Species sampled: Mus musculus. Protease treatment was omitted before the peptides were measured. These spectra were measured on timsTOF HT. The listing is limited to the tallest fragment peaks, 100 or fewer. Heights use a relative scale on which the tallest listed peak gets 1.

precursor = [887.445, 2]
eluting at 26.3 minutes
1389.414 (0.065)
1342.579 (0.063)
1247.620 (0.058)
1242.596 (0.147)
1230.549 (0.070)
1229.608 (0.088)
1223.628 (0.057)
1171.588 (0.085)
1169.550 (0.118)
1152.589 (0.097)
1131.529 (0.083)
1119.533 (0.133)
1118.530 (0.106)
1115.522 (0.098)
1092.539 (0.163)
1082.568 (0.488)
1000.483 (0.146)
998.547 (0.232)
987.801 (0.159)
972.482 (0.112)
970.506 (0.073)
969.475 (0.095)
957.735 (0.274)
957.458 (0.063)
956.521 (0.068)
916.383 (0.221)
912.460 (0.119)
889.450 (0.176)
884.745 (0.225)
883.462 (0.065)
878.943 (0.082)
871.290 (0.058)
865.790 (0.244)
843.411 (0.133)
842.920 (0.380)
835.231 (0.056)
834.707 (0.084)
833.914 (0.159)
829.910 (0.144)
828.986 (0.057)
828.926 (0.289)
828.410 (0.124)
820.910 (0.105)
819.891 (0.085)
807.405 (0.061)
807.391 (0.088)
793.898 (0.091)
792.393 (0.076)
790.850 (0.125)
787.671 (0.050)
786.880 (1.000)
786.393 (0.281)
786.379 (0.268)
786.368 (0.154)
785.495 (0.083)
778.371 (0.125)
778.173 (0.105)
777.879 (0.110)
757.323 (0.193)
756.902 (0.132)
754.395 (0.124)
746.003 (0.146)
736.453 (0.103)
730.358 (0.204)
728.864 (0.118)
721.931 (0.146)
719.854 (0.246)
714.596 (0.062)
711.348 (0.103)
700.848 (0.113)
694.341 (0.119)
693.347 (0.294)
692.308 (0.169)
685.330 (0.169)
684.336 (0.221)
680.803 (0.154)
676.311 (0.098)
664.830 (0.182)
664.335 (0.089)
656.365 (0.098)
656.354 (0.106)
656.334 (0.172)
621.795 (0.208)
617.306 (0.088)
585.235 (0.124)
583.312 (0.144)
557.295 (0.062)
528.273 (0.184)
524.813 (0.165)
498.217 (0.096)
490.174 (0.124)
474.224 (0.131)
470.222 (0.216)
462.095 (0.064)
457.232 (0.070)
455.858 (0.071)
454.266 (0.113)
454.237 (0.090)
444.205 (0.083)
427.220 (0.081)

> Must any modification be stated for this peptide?
None.

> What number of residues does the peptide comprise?
Number of residues: 17.

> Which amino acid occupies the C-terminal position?
A, that is, alanine.

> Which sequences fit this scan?
VLEDAKPESISDTADLA
Confidence in the match: 0.99
Could also be: none in contention

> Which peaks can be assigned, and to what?
- internal PESI, 427.220
- b4, 457.232
- b5, 528.273
- b6, 656.365
- b13-H2O++, 684.336
- y7, 692.308
- b13++, 693.347
- b14-H2O++, 719.854
- b14++, 728.864
- b15++, 786.379
- b16-H2O++, 833.914
- b16++, 842.920
- prec-NH3++, 878.943
- b10, 1082.568
- y11, 1118.530
- y11 iso1, 1119.533
- b11-NH3, 1152.589
- y12-NH3, 1229.608

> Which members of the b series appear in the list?
b4, b5, b6, b10, b13, b14, b15 and b16.

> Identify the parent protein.
Lon protease homolog 2, peroxisomal (Lonp2, Q9DBN5), residues 604 to 620.